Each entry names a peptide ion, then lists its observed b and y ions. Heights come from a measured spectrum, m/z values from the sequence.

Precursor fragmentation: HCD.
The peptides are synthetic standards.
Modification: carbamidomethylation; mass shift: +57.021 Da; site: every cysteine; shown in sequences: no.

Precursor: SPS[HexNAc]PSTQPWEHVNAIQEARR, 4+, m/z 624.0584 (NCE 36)
175.12  11.0% (y1); 185.09  42.0% (b2); 528.80  3.0% (y9 2+); 535.95  11.0% (y13 3+); 597.33  17.0% (y10 2+); 661.85  13.0% (y11 2+); 673.68  19.0% (y17 3+); 754.89  9.0% (y12 2+); 803.42  100.0% (y13 2+); 867.45  10.0% (y14 2+)
917.97  18.0% (y15 2+); 961.48  28.0% (y16 2+); 1010.01  47.0% (y17 2+)

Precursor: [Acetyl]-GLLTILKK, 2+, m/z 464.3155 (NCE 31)
147.11  35.0% (y1); 213.12  82.0% (b2); 275.21  41.0% (y2); 301.72  4.0% (y5 2+); 326.21  31.0% (b3); 358.26  48.0% (y6 2+); 388.29  28.0% (y3); 414.80  20.0% (y7 2+); 427.26  18.0% (b4); 501.38  29.0% (y4)
540.34  2.0% (b5); 602.42  100.0% (y5); 715.51  48.0% (y6); 828.59  1.0% (y7)

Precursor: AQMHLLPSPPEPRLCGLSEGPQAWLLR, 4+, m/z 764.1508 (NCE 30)
175.12  18.0% (y1); 200.10  4.0% (b2); 288.20  18.0% (y2); 347.69  1.0% (b6 2+); 396.22  5.0% (b7 2+); 401.29  28.0% (y3); 439.73  3.0% (b8 2+); 442.26  59.0% (y7 2+); 468.20  17.0% (b4); 470.77  17.0% (y8 2+)
488.26  3.0% (b9 2+); 578.81  2.0% (y10 2+); 581.29  54.0% (b5); 587.37  71.0% (y4); 601.31  1.0% (b11 2+); 633.33  1.0% (b17 3+); 658.40  74.0% (y5); 693.70  3.0% (y18 3+); 694.37  100.0% (b6); 726.05  47.0% (y19 3+)
727.88  1.0% (b13 2+); 784.42  4.0% (b14 2+); 786.46  25.0% (y6); 791.42  3.0% (b7); 823.08  3.0% (b23 3+); 864.44  3.0% (b15 2+); 878.46  37.0% (b8); 883.51  48.0% (y7); 892.95  15.0% (b16 2+); 927.00  19.0% (y16 2+)
940.54  39.0% (y8); 949.49  22.0% (b17 2+); 975.51  2.0% (b9); 991.52  4.0% (y17 2+); 993.01  13.0% (b18 2+); 1040.04  45.0% (y18 2+); 1057.53  18.0% (b19 2+); 1069.58  9.0% (y9); 1072.56  3.0% (b10); 1086.04  25.0% (b20 2+)
1088.57  12.0% (y19 2+); 1132.09  3.0% (y20 2+); 1156.61  9.0% (y10); 1180.61  2.0% (y21 2+); 1198.60  1.0% (b22 2+); 1201.60  5.0% (b11); 1234.11  3.0% (b23 2+)

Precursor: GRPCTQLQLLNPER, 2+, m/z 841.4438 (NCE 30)
175.12  100.0% (y1); 214.13  61.0% (b2); 401.21  39.0% (y3); 515.26  24.0% (y4); 527.78  8.0% (b9 2+); 734.88  52.0% (y12 2+); 741.43  17.0% (y6); 812.93  8.0% (y13 2+); 869.48  20.0% (y7); 941.46  7.0% (b8)
1054.55  8.0% (b9); 1110.63  7.0% (y9); 1167.63  23.0% (b10); 1211.67  11.0% (y10); 1281.67  41.0% (b11); 1468.76  70.0% (y12)